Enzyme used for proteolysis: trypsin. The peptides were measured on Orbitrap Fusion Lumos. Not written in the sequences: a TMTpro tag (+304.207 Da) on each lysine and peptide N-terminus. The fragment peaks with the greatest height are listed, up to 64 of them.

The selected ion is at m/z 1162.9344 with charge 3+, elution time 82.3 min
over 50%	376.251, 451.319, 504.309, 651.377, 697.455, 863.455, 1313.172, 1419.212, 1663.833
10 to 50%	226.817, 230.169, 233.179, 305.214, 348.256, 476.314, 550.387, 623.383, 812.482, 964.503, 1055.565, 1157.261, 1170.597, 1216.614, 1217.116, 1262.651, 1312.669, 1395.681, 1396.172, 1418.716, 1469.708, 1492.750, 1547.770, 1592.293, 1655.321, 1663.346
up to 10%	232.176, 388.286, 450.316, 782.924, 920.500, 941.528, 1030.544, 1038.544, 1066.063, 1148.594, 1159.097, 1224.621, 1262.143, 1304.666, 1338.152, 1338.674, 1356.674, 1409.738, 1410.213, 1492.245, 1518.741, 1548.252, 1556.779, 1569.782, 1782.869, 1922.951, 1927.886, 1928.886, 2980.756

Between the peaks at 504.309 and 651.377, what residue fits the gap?
The spacing of 147.068 matches phenylalanine (F), whose residue mass is 147.068.

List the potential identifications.
AQFPDTPYIARPGNINAWDNEDFVK
Chance of being right: 0.99

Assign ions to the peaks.
- y1, 451.319
- b2, 504.309
- b3, 651.377
- b5, 863.455
- y3, 697.455
- b1, 376.251
- y22^2+ isotope, 1419.212
- y20^2+ isotope, 1313.172
- a3, 623.383
- y6, 1055.565
- b19^2+ isotope, 1217.116
- b22^2+ isotope, 1396.172
- y20^2+, 1312.669
- precursor-NH3^3+, 1157.261
- y2, 550.387
- y22^2+, 1418.716
- b6, 964.503
- intact tag, 305.214
- b19^2+, 1216.614
- y4, 812.482
- y19^2+ isotope, 1262.651
- y23^2+ isotope, 1492.750
- b22^2+, 1395.681
- a1, 348.256
- y7, 1170.597
- y24-NH3^2+, 1547.770
- a2, 476.314
- y19^2+, 1262.143
- y8, 1356.674
- y5, 941.528
- y23^2+, 1492.245
- b24^2+, 1518.741
- y14, 1922.951
- b11^2+, 782.924
- b21^2+, 1338.152
- b17^2+, 1066.063
- b8, 1224.621
- b16^2+, 1030.544
- b18^2+, 1159.097
- y6-NH3, 1038.544